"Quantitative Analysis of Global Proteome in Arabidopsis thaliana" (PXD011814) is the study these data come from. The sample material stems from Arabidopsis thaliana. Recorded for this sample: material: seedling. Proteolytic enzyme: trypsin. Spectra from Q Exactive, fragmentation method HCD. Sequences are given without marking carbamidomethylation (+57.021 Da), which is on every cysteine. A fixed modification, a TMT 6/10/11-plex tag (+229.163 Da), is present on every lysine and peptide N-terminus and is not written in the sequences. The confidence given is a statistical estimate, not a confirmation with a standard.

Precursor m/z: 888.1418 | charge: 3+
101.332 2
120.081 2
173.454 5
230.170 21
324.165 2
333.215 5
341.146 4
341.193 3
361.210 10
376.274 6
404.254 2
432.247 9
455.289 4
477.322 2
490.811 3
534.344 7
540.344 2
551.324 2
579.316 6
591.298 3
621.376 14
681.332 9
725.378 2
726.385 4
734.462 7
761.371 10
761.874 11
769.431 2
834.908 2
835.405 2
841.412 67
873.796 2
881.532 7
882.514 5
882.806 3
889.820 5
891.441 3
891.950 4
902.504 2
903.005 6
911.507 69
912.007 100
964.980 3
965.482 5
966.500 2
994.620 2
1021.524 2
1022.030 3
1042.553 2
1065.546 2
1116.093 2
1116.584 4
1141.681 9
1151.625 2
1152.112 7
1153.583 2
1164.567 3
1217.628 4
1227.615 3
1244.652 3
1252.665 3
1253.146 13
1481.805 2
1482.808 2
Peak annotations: 120.081: immonium F; 230.170: cleaved tag; 333.215: a1; 341.146: int(PQD); 341.193: int(PSR); 361.210: b1; 376.274: y1; 404.254: a2; 432.247: b2; 477.322: y2; 534.344: y3; 551.324: a3; 579.316: b3; 591.298: b8++; 621.376: y4; 681.332: int(PSRPQD); 726.385: b4; 734.462: y5; 761.371: b11++; 761.874: b11++ isotope; 834.908: b12++; 835.405: b12++ isotope; 841.412: b5; 881.532: y6; 891.441: b13++; 891.950: b13++ isotope; 902.504: y14-H2O++; 911.507: y14++; 912.007: y14++ isotope; 964.980: b14++; 965.482: b14++ isotope; 994.620: y7; 1021.524: b15++; 1022.030: b15++ isotope; 1042.553: y16++; 1116.093: y17++; 1141.681: y8; 1164.567: b8-NH3
Putative IDs:
  MAFFDPSRPQDFLFISGTK [0.99]
Mods: only the fixed ones
Elemental formula: C119[13C]8H190N26[15N]2O32S
Mass error: +0.2 ppm
Explained intensity: 82%
Bonds covered: 14 of 18
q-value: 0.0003
Protein match: ATP sulfurylase 1, chloroplastic (APS1, Q9LIK9)
Location: 400-418
Organism: Arabidopsis thaliana
Neutral mass: 2661.404 Da
Order taken from the database: P6-R8, P9-D11